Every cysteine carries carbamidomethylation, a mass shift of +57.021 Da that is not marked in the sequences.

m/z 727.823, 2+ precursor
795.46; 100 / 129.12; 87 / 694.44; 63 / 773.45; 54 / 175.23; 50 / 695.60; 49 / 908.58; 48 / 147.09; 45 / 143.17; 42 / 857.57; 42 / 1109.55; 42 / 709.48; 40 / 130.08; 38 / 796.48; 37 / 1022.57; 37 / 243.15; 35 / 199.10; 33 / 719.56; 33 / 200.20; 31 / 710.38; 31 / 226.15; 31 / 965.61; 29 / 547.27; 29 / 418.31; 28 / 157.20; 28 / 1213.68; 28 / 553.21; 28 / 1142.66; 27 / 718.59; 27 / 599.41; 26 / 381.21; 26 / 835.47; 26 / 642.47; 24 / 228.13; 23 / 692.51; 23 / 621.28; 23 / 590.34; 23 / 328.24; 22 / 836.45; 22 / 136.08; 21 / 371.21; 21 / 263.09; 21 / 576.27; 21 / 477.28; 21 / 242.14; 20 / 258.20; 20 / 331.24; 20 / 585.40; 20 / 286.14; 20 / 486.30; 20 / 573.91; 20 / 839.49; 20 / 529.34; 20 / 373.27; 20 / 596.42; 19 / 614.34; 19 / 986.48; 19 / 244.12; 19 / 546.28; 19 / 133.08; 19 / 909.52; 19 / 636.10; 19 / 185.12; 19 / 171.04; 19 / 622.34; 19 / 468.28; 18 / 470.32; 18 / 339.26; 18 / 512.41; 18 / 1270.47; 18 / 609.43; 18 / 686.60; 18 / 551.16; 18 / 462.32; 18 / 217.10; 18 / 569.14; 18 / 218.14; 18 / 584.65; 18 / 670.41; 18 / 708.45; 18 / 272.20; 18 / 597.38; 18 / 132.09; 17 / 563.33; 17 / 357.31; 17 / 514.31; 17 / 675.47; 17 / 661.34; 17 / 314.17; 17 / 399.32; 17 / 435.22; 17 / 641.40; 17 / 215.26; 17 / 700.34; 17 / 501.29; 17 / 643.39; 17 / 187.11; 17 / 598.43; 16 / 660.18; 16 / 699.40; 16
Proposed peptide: ESESNLTFENER (confident, 99%)
Mods: none; Theoretical neutral mass: 1453.6321 Da; Cleavages seen: 8 of 11; Residues whose order the peaks leave open: E1-S2, F8-E9, N10-E11
Identified fragments: 157.20 y1-18, 175.23 y1, 199.10 b2-18, 217.10 b2, 328.24 b3-18, 418.31 y3, 529.34 y4-18 or b5-18, 547.27 b5 or y4, 694.44 y5, 795.46 y6, 796.48 y6 13C, 908.58 y7, 909.52 y7 13C, 1022.57 y8, 1109.55 y9

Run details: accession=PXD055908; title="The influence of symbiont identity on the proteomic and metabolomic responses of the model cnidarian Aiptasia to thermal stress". Species sampled: Exaiptasia diaphana. The sample: material: host tissue fraction (symbionts removed). The peptides result from digestion with trypsin. Fragmentation: HCD; instrument: Orbitrap Fusion Lumos. MS2 resolution: low (0.5 m/z tolerance).